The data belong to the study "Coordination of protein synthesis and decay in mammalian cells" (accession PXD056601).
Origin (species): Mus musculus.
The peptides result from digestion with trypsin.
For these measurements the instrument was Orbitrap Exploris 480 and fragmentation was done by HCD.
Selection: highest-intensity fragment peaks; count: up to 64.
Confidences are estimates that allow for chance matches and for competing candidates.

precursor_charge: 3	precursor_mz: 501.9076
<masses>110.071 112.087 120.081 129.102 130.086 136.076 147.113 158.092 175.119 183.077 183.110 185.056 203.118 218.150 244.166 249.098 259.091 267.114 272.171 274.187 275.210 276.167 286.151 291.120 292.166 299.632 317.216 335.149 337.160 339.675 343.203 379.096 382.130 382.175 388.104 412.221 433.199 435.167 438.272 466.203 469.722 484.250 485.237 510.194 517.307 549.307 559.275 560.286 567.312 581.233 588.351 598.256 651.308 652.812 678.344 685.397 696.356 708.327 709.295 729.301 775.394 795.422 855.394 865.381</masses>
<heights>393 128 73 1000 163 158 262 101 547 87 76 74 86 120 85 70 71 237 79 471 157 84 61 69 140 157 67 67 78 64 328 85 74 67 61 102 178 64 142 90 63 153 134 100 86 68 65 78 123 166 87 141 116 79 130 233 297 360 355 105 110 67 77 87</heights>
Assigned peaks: 147.113 is y1 +K, 275.210 is y2 +K, 438.272 is y3 +Y, 567.312 is y4 +Q[Deamidated], 696.356 is y5 +E, 795.422 is y6 +V, 652.812 is y10^2, 337.160 is b3 +AQH, 466.203 is b4 +E, 581.233 is b5 +D, 291.120 is b5^2, 709.295 is b6 +Q, 129.102 is y1-H2O, 130.086 is y1-NH3, 549.307 is y4-H2O, 678.344 is y5-H2O, 339.675 is y5-H2O^2, 708.327 is y11-NH3^2, 183.077 is b2-NH3, 510.194 is int QHED, 110.071 is imm(H), 136.076 is imm(Y)
Match: AQHEDQVEQ[Deamidated]YKK, 99%
Modifications: deamidation on Q9; Elemental formula: C64H98N18O24; Calculated monoisotopic mass: 1502.7001 Da; Error: +0.6 ppm; Intensity explained: 45%; Bonds covered: 10 of 11; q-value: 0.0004; Species: Mus musculus; Order taken from the database: A1-Q2